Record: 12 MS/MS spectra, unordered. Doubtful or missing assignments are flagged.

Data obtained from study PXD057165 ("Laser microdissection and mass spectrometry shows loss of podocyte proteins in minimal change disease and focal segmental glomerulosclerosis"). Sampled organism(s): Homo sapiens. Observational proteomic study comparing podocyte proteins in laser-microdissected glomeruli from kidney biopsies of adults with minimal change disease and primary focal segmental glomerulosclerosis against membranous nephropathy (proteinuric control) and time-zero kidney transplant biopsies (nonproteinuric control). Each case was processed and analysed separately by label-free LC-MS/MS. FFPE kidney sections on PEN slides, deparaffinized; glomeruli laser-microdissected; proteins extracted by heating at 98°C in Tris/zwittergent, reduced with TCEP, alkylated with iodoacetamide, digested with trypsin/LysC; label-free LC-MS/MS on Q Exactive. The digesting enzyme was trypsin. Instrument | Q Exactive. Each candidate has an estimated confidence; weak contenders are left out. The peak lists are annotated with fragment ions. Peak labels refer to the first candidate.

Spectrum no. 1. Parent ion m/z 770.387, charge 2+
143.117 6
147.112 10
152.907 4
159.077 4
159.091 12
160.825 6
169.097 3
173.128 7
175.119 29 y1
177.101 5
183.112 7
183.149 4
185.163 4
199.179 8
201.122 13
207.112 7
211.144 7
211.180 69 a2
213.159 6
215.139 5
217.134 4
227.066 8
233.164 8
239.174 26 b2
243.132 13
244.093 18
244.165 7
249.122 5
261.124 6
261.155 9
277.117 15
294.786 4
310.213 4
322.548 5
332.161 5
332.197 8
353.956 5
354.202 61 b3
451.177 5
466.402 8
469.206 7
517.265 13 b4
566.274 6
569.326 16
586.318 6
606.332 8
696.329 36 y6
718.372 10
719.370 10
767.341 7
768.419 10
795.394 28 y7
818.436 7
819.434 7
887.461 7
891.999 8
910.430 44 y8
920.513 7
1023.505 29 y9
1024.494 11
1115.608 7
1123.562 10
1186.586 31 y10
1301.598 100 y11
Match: [Delta:H(2)C(2)]-LVDYLDVGFDTTR (prob. 0.85)

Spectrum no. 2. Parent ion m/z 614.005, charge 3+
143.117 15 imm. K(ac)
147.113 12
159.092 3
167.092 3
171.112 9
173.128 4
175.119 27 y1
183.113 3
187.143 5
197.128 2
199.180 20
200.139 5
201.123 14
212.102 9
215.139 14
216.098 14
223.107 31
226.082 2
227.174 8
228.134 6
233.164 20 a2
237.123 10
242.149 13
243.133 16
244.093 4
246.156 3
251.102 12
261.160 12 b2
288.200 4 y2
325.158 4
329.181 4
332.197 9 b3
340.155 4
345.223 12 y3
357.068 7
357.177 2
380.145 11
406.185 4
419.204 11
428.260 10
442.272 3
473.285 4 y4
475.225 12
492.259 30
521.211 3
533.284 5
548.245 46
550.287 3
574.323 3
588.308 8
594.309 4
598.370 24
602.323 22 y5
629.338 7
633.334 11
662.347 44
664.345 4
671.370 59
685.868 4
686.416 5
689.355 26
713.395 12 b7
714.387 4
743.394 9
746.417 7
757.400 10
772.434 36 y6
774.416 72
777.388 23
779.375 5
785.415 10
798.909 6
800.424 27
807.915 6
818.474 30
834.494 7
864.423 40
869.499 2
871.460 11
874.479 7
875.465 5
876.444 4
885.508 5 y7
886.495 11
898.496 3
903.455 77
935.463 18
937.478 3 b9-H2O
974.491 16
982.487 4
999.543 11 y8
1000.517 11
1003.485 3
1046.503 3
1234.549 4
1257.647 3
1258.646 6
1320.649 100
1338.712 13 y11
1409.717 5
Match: LFAVAPNQNLK[Acetyl]EQGLR (prob. 0.40)

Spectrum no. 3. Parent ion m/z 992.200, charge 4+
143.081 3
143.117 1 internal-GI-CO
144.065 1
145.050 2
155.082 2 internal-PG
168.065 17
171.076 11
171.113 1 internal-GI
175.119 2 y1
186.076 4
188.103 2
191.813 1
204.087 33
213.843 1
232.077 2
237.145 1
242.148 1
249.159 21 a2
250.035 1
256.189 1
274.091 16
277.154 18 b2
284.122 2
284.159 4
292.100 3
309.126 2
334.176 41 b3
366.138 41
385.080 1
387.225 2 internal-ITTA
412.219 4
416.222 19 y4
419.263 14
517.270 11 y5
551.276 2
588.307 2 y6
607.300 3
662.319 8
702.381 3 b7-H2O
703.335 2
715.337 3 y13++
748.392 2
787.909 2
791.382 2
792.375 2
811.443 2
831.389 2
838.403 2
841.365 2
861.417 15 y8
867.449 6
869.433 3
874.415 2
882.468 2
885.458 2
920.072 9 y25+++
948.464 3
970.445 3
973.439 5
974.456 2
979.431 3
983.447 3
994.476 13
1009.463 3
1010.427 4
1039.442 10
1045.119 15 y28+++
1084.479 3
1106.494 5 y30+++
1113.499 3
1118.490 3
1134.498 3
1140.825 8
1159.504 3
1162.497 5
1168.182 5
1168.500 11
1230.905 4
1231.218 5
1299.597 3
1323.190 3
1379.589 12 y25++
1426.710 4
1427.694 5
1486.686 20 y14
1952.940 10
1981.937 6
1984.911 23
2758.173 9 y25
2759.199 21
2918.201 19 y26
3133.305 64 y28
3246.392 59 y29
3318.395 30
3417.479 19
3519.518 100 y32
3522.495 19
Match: LYGITTALSQC[Carbamidomethyl]PQGHNYC[Carbamidomethyl]SVNN[Deamidated]GGC[Carbamidomethyl]THLC[Carbamidomethyl]LATPGSR (prob. 0.65); or LYGITTALSQC[Carbamidomethyl]PQGHN[Deamidated]YC[Carbamidomethyl]SVNNGGC[Carbamidomethyl]THLC[Carbamidomethyl]LATPGSR (prob. 0.10); or LYGITTALSQC[Carbamidomethyl]PQGHNYC[Carbamidomethyl]SVN[Deamidated]NGGC[Carbamidomethyl]THLC[Carbamidomethyl]LATPGSR (prob. 0.05)
The doubt is over which residue is modified.

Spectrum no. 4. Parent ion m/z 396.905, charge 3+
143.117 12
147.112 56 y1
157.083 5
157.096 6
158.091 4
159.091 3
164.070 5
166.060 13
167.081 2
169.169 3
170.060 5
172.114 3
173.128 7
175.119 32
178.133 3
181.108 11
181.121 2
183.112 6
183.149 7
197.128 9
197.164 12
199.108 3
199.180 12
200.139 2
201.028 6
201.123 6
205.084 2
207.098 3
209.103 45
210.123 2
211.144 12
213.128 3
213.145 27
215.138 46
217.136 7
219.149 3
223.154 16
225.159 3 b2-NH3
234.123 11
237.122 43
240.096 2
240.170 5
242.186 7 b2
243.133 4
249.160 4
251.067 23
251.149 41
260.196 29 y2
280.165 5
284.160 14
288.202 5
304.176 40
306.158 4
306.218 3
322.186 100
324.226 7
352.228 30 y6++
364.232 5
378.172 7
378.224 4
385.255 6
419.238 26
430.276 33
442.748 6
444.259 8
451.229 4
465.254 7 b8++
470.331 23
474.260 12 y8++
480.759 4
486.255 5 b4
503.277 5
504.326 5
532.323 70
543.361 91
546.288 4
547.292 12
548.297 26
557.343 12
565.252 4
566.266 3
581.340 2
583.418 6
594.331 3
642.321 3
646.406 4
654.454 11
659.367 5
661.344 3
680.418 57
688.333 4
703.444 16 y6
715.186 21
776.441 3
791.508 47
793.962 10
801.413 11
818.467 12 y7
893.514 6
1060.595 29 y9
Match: KLEDGPK[Methyl]FLK (prob. 0.35)

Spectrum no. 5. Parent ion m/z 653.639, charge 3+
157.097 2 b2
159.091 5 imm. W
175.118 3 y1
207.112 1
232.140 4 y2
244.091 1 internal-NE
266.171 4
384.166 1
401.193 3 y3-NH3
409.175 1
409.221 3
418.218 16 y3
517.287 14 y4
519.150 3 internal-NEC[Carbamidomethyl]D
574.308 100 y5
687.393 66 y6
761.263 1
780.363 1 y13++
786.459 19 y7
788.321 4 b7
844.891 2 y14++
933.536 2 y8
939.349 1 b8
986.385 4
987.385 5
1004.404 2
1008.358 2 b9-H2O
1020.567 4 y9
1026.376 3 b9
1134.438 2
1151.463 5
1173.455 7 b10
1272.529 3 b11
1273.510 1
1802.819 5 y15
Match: GVNEC[Carbamidomethyl]DIESFVLGVWGR, carrying a sodium ion in place of a proton (+21.982 Da) at an undetermined site (prob. 0.90)

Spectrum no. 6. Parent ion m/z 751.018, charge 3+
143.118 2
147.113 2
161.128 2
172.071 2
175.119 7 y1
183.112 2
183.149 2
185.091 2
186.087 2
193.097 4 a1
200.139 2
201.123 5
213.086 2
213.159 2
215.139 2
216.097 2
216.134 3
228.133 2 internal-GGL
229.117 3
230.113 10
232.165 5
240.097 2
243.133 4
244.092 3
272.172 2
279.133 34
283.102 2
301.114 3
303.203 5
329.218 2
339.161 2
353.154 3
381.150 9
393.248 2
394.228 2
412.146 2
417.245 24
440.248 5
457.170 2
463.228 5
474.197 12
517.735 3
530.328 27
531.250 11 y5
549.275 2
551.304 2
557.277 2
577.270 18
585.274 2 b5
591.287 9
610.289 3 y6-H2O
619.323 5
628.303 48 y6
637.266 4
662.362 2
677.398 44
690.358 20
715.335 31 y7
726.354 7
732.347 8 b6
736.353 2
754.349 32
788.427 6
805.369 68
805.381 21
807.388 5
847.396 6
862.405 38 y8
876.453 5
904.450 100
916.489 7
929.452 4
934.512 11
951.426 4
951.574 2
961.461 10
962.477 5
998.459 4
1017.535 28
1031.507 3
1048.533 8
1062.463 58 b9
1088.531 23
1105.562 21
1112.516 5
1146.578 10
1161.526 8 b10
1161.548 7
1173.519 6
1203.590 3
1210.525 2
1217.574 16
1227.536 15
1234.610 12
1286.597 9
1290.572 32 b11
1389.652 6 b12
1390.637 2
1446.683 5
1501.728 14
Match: [Carbamidomethyl]-YGGLHFSDQVEVFSPPGSDR (prob. 0.65); or YGGLH[Carbamidomethyl]FSDQVEVFSPPGSDR (prob. 0.10)
The doubt is over which residue is modified.

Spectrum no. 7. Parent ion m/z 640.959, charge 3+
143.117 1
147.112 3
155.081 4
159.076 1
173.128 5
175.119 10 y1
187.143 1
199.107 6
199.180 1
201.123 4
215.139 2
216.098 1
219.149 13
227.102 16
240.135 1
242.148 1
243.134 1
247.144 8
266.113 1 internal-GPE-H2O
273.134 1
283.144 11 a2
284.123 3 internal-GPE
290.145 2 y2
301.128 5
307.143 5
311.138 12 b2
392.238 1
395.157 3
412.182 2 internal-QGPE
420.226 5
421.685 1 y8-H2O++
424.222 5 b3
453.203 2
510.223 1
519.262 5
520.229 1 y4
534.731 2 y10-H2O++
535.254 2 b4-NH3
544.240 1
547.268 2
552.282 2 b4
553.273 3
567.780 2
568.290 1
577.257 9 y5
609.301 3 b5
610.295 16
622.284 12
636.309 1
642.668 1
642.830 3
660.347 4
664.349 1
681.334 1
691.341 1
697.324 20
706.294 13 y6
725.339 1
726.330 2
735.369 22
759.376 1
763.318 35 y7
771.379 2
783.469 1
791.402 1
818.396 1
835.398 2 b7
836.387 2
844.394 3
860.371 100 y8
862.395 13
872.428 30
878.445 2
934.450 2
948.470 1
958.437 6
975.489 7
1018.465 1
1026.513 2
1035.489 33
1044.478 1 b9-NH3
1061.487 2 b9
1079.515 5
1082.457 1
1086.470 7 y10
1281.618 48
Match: FYLQGPEPEPGQ[Deamidated]GTEDR (prob. 0.99)

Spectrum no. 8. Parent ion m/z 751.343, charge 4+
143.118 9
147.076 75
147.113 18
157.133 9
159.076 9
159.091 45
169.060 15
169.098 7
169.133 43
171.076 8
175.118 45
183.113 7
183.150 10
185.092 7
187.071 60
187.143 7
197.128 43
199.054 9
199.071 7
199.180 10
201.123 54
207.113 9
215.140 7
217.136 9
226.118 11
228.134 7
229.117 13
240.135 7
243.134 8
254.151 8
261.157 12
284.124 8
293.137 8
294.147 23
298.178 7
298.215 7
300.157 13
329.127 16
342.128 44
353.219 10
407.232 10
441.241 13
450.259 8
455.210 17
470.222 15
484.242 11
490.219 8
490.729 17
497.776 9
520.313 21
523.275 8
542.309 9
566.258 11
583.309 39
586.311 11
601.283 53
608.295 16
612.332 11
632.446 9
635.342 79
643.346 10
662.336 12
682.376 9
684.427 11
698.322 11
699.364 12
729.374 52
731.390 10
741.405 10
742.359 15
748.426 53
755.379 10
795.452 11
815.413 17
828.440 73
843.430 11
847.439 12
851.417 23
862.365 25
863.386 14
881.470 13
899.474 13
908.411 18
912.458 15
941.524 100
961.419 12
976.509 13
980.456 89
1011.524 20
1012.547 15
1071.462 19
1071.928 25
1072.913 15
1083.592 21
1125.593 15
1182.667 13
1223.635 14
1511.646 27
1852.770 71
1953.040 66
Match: none found

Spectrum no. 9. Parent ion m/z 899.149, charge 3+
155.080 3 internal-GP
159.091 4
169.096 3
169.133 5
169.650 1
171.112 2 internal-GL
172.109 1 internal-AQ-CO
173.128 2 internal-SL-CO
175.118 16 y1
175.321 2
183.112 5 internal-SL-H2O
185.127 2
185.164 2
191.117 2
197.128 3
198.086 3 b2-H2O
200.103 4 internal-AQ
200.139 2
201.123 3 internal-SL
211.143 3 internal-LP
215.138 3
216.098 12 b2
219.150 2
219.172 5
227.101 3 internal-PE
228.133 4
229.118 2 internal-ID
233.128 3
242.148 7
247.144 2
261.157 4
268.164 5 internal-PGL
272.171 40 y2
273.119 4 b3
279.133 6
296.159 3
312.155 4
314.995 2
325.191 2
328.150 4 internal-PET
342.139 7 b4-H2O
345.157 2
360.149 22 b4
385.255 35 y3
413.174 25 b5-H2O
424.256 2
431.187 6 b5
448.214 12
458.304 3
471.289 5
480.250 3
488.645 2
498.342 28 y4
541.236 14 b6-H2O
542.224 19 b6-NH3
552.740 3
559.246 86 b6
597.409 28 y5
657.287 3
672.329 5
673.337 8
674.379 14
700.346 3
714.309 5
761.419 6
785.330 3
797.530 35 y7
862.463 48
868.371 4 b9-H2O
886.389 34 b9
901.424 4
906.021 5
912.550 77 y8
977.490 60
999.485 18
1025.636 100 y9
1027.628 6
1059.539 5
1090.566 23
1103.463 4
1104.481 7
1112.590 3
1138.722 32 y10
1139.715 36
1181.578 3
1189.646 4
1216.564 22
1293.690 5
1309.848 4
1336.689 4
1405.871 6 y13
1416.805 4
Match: [Carbamidomethyl]-TGGSAQPETPYSGPGLLIDSLVLLPR (prob. 0.75)

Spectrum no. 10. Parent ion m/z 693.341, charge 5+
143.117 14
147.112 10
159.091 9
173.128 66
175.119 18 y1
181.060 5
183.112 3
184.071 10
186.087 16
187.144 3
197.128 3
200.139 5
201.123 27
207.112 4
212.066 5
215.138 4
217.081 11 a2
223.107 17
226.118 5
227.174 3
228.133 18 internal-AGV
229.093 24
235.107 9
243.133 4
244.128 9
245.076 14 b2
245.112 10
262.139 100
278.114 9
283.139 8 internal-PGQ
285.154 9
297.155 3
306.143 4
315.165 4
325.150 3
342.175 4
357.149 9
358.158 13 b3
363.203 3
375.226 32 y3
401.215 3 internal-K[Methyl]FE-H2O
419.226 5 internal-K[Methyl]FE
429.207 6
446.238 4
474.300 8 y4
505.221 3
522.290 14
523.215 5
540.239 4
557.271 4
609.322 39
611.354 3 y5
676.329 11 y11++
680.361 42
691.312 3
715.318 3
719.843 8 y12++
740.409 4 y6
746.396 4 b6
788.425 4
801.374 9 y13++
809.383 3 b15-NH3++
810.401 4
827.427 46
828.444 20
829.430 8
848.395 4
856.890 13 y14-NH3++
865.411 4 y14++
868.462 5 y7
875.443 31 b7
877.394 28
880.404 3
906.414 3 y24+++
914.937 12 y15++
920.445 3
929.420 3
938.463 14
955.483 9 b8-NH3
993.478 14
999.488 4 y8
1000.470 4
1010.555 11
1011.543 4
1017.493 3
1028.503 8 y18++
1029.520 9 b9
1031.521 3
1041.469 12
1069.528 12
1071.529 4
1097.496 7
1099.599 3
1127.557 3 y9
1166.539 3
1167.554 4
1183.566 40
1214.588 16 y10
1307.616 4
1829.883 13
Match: DELVK[Methyl]FEPGQSYAGVVQYSHSQMQEHVSLR (prob. 0.80)

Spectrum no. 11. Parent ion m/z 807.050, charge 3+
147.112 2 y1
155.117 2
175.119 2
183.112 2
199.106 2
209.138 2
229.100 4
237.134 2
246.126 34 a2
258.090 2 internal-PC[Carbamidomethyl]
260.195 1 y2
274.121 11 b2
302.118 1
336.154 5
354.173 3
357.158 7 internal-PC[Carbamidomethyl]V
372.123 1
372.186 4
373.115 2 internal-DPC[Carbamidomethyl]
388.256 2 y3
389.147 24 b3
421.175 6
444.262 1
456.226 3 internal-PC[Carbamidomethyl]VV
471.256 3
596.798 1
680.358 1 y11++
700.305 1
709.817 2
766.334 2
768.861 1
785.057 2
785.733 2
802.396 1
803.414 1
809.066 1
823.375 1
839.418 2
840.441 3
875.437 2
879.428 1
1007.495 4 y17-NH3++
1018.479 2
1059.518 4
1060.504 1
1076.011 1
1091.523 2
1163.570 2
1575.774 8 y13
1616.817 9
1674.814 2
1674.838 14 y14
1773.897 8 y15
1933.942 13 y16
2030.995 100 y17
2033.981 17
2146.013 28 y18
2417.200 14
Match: C[Carbamidomethyl]LDPC[Carbamidomethyl]VVSEENMNK[Methyl]NNIQLK (prob. 0.70); or C[Carbamidomethyl]LDPC[Carbamidomethyl]VVSEE[Methyl]NMNKNNIQLK (prob. 0.10)
The doubt is over which residue is modified.

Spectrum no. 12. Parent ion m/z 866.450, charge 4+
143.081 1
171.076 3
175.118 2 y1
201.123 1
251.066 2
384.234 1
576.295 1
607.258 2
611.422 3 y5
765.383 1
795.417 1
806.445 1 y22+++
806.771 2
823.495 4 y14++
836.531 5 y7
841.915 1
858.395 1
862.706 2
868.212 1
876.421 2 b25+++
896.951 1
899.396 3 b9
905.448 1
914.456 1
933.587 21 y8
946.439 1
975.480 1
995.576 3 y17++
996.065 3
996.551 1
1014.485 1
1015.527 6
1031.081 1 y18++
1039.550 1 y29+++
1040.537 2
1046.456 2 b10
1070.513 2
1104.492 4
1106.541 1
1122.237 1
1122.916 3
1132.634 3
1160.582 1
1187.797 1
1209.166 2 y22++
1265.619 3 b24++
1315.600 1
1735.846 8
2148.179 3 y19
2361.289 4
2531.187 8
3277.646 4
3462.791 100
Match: VSC[Carbamidomethyl]ISSHGAFGPN[Deamidated]SAAC[Carbamidomethyl]LPSRFPKPPQPIILR (prob. 0.75)